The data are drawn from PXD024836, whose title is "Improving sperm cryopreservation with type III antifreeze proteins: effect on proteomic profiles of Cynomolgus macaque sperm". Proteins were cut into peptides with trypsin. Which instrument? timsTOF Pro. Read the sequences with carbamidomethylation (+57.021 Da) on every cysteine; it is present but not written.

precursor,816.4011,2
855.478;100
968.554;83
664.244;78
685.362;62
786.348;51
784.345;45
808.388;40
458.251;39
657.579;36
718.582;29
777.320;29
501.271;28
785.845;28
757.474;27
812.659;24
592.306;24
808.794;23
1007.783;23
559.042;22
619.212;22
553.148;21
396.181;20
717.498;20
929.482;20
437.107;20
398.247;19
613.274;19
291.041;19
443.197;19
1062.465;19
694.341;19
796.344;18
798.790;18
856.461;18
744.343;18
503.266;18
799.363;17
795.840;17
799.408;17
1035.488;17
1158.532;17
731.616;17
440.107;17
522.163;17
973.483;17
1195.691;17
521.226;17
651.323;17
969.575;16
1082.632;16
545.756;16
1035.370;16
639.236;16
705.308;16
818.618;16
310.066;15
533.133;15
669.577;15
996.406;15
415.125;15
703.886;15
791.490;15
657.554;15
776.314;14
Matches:
1) CM[Oxidation]ENILGLNLPWR (prob. 35%)
Fragment matches: {"y7": 855.48, "y8": 968.55, "b5": 664.24, "y3": 458.25, "b6": 777.32, "y10": 1195.69}